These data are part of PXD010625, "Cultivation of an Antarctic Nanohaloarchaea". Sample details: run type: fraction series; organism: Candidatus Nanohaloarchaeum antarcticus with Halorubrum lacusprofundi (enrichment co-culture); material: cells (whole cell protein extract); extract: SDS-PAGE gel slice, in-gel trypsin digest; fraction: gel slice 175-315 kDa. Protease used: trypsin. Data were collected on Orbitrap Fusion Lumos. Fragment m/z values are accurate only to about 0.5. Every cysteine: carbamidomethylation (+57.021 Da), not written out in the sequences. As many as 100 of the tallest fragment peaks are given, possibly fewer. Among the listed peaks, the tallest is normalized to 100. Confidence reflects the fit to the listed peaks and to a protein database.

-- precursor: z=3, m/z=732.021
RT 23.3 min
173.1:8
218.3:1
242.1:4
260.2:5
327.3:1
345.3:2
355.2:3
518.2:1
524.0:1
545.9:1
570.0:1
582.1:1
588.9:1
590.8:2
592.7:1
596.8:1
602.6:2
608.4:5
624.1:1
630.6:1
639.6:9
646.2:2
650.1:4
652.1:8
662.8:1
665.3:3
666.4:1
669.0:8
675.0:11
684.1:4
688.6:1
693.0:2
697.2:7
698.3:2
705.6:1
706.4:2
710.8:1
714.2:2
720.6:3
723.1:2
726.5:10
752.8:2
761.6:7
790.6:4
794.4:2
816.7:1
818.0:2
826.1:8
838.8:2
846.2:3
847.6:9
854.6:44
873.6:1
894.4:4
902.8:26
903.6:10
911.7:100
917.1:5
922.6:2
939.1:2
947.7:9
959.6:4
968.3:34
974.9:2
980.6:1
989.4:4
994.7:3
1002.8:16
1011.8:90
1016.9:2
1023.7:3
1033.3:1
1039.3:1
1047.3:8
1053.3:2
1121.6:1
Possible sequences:
  TASINGEEDRAQQQYREAK 0.99
PTMs: none
Molecular formula: C89H144N30O35
Monoisotopic mass: 2193.0410 Da
Share of listed intensity explained: 70%
Bonds covered: 9 of 18
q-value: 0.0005
Measured neutral mass: 2193.041 Da
Peak assignments: 173.1 -> b2 | 242.1 -> b3-H2O | 260.2 -> b3 | 355.2 -> b4-H2O | 639.6 -> y10^2+ | 675.0 -> y17^3+ | 697.2 -> y11^2+ | 761.6 -> y12^2+ | 826.1 -> y13^2+ | 854.6 -> y14^2+ | 902.8 -> y15-H2O^2+ or y15-NH3^2+ | 911.7 -> y15^2+ | 968.3 -> y16^2+ | 1002.8 -> y17-H2O^2+ | 1011.8 -> y17^2+ | 1047.3 -> y18^2+